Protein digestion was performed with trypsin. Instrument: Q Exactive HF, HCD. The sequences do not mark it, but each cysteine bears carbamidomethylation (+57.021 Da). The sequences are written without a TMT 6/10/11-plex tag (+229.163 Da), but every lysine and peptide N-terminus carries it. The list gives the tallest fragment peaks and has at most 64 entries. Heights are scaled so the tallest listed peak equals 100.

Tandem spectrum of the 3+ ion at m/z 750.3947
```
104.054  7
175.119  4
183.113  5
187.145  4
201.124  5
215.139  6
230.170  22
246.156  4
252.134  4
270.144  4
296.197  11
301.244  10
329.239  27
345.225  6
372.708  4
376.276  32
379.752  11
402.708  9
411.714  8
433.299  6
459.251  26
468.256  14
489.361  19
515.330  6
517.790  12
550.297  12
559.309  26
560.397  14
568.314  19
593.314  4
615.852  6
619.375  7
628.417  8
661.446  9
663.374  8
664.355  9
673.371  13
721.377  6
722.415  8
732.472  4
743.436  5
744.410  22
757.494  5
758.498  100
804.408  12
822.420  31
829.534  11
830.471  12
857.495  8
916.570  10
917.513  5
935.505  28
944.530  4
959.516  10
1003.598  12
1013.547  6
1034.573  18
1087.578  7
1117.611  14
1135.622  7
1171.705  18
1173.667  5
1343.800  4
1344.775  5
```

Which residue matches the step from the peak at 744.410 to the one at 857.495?
The distance between the peaks is 113.085, which fits the residue mass of leucine or isoleucine (L/I), 113.084.

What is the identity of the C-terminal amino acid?
Arginine, i.e. R.

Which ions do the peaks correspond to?
175.119 (y1) | 246.156 (y2) | 345.225 (y3) | 515.330 (y5) | 628.417 (y6) | 743.436 (y7) | 830.471 (y8) | 959.516 (y9) | 1087.578 (y10) | 673.371 (b4) | 744.410 (b5) | 857.495 (b6) | 944.530 (b7) | 1013.547 (b8-18) | 104.054 (Imm-M) | 230.170 (tag ion)

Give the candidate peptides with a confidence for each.
TVQDALSSMQESDIAVVAR
Probability correct: 98%
Other contenders: none
Apparently also in the isolation window: YEAAGTLVTLSSAPTAIK (3+, m/z 751.10): 376.276 (y1) | 489.361 (y2) | 560.397 (y3) | 593.314 (b3) | 661.446 (y4) | 664.355 (b4) | 721.377 (b5) | 758.498 (y5) | 822.420 (b6) | 829.534 (y6) | 916.570 (y7) | 935.505 (b7) | 1003.598 (y8) | 1034.573 (b8) | 1135.622 (b9)